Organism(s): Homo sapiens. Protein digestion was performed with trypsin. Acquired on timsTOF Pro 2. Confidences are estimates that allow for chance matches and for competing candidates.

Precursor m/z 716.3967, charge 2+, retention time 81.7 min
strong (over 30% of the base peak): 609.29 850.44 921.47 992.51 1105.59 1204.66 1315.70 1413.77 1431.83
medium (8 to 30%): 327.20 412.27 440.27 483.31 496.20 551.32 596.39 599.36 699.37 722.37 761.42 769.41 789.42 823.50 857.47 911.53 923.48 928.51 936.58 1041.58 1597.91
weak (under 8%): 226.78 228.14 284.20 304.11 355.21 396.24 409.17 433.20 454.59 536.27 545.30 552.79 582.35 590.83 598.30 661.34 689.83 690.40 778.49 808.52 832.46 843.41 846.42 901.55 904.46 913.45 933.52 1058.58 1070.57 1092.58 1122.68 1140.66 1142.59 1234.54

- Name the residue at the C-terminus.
  That is lysine (K).

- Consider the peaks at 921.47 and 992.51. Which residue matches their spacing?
  The gap amounts to 71.04; the matching residue is alanine (A) at residue mass 71.04.

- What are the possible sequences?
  {"VQVLAAQLLSDM[Oxidation]K": "secure, 99%"}

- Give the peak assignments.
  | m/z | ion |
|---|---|
| 284.20 | internal VLA |
| 327.20 | b3 |
| 496.20 | y4 |
| 582.35 | b6 |
| 609.29 | y5 |
| 722.37 | y6 |
| 823.50 | b8 |
| 850.44 | y7 |
| 857.47 | y8-CH4SO |
| 921.47 | y8 |
| 928.51 | y9-CH4SO |
| 936.58 | b9 |
| 992.51 | y9 |
| 1105.59 | y10 |
| 1140.66 | y11-CH4SO |
| 1204.66 | y11 |
| 1315.70 | y12-NH3 |

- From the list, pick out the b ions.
  b3, b6, b8 and b9.

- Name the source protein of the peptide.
  MTOR-associated protein MEAK7 (MEAK7, Q6P9B6), residues 162 to 174.

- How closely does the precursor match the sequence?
  From the calculated m/z, 716.3974, an error of -1.0 ppm follows.

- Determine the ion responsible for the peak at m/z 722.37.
  You are looking at y6 at m/z 722.37, which corresponds to the last 6 residues (LLSDMK), charge 1+.